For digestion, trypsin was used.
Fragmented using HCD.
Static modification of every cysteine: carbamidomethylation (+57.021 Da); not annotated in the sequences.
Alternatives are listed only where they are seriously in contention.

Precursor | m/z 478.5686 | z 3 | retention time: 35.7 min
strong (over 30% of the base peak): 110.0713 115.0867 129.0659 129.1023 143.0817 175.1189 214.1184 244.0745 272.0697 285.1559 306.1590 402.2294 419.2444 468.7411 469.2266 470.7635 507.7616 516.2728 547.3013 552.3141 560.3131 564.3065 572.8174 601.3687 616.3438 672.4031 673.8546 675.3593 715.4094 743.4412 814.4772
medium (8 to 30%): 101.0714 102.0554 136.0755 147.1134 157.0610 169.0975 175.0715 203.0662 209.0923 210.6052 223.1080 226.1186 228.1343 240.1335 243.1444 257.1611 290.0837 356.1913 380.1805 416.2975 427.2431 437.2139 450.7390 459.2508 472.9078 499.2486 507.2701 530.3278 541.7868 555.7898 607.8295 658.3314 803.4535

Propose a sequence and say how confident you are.
1) ECLNNKQQLMR, probability 99%

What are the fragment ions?
101.0714: immonium Q | 102.0554: a1 | 175.1189: y1 | 272.0697: b2-18 | 290.0837: b2 | 306.1590: y2 | 380.1805: b6^2+ | 402.2294: y6^2+ | 419.2444: y3 | 450.7390: y7-17^2+ | 459.2508: y7^2+ | 507.7616: y8-17^2+ | 516.2728: y8^2+ | 547.3013: y4 | 564.3065: y9-17^2+ | 572.8174: y9^2+ | 658.3314: y5-17 | 675.3593: y5 | 803.4535: y6